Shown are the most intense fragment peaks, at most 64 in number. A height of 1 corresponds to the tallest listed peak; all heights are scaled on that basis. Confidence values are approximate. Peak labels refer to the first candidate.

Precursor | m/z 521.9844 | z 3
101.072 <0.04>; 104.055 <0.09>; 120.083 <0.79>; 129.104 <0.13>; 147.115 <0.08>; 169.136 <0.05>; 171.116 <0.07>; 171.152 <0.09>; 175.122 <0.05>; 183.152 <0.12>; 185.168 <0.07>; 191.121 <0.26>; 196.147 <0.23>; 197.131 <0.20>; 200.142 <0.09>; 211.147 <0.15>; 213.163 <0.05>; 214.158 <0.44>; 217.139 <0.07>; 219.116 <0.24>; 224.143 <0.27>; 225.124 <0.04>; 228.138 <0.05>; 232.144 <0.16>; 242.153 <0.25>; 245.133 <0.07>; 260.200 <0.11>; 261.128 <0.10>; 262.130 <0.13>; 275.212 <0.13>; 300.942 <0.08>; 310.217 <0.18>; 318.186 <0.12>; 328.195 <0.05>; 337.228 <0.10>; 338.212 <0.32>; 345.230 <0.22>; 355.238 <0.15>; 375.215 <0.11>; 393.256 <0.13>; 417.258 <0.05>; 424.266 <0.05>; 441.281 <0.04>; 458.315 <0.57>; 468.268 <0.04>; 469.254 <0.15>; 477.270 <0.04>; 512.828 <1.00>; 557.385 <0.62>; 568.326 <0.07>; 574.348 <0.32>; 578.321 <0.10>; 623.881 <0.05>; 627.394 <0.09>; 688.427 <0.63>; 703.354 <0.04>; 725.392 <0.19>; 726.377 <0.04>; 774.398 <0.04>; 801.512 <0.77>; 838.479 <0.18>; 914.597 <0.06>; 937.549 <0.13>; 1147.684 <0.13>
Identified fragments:
imm F 120.083
y1-H2O 129.104
y1 147.115
a2 191.121
b2 219.116
y2 275.212
internal-VPL 310.217
b3 318.186
b4 417.258
y4 477.270
y10^2+ 574.348
y5 578.321
y11^2+ 623.881
b6 627.394
y6 725.392
y7 838.479
y8 937.549
y10 1147.684
Call: FAVVPLVLFTSDKK (confidence 0.99)
Calculated monoisotopic mass: 1562.9072 Da; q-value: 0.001; Organism: Carnobacterium divergens

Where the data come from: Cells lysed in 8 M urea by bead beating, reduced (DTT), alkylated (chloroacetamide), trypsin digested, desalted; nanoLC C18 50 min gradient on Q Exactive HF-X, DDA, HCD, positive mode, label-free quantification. Experimental condition: material: bacterial cells; medium: meat simulation medium; time: exponential growth phase. Digestion enzyme: trypsin. Peptides were fragmented with HCD and the spectra were recorded on Q Exactive HF-X.